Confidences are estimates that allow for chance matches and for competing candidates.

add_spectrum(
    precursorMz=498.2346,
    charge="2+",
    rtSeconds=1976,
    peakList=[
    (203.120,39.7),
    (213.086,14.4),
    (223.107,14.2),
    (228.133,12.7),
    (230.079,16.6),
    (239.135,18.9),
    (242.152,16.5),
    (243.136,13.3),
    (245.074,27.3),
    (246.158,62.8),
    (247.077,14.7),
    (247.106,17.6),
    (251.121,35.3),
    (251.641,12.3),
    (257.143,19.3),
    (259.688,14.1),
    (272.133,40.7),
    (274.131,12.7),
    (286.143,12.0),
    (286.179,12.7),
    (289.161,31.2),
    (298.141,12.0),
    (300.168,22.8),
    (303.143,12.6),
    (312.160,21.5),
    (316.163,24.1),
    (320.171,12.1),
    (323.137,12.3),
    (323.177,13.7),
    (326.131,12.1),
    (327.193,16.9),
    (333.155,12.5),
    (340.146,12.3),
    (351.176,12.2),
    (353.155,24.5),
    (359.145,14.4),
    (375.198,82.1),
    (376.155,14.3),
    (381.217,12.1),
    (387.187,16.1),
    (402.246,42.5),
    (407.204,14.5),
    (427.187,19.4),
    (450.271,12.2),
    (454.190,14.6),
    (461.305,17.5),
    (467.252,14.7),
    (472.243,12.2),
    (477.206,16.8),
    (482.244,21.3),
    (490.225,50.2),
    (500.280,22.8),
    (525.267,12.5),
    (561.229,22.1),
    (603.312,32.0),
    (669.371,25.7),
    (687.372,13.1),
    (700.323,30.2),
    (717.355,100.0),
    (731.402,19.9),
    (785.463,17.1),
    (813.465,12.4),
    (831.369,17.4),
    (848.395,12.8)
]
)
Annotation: 246.158: y2 +AR, 375.198: y3 +E, 490.225: y4 +D, 603.312: y5 +I, 717.355: y6 +N, 848.395: y7 +M, 700.323: y6-17, 831.369: y7-17, 251.121: a2
Interpretation: FMNIDEAR, firm, 99%
Calculated monoisotopic mass: 994.4542 Da
Mass error: +0.4 ppm
Matched intensity: 30%
Measured neutral mass: 994.455 Da
Stretches of unproven order: A7-R8

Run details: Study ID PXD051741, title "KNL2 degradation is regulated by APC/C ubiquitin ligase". Species: Arabidopsis thaliana. Experimental condition: extract: IgG bead affinity purification, in-gel tryptic digest. Protein cleavage by trypsin. Data were collected on maXis.